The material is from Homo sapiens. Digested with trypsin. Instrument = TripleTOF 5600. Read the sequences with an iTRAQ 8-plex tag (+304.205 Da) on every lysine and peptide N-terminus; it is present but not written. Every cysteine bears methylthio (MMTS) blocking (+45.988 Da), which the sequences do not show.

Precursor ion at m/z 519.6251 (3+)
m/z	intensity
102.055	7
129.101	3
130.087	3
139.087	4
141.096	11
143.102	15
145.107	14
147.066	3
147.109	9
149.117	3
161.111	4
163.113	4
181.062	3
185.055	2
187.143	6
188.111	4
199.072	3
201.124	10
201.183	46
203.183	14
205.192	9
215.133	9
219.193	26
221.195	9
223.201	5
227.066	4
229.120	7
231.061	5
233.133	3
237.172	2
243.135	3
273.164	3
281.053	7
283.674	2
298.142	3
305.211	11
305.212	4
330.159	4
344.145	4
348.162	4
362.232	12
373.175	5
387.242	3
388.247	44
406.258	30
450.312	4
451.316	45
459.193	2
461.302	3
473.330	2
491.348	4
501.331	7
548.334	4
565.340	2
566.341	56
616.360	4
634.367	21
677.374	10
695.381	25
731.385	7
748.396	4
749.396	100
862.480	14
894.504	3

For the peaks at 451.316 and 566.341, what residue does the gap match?
Subtraction gives 115.025, which matches the residue mass of aspartate (D) (115.027).

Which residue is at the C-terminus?
Lysine (K).

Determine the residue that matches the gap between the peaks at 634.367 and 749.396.
The step is 115.029; aspartate (D) has residue mass 115.027 and matches it.

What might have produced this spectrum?
TIDDLEDK (0.99)

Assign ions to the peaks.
[(102.06, "imm. E"), (231.06, "int. DD"), (243.14, "int. LE"), (283.67, "y2++"), (305.21, "whole tag"), (344.15, "int. IDD"), (406.26, "b1"), (451.32, "y1"), (491.35, "a2"), (501.33, "b2-H2O"), (548.33, "y2-H2O"), (566.34, "y2"), (616.36, "b3-H2O"), (634.37, "b3"), (677.37, "y3-H2O"), (695.38, "y3"), (731.39, "b4-H2O"), (749.40, "b4"), (862.48, "b5")]

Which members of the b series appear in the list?
b1, b3, b4 and b5.

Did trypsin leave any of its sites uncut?
There are none.

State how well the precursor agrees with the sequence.
The calculated m/z comes out at 519.6258, for an error of -1.3 ppm.

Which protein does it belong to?
Isoform 2 of Tropomyosin alpha-3 chain (TPM3, P06753-2), residues 216 to 223.